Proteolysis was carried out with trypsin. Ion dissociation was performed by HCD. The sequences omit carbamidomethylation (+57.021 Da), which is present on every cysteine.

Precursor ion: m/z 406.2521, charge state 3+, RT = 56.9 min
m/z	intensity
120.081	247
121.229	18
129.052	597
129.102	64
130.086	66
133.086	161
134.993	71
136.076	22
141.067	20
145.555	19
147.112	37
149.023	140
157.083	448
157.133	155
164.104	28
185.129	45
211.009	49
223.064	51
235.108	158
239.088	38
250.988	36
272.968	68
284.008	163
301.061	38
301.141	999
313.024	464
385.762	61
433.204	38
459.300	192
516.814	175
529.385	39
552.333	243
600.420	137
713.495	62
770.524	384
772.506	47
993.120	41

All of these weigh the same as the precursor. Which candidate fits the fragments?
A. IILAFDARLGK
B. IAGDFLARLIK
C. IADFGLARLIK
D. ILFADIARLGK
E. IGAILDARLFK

C: IADFGLARLIK.

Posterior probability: 0.99
Assigned peaks: 770.524 y7, 120.081 imm. F, 552.333 y10++, 459.300 y8++, 516.814 y9++, 157.133 a2, 600.420 y5, 130.086 y1-NH3, 129.102 y1-H2O, 713.495 y6, 385.762 y7++, 185.129 b2, 529.385 y4, 147.112 y1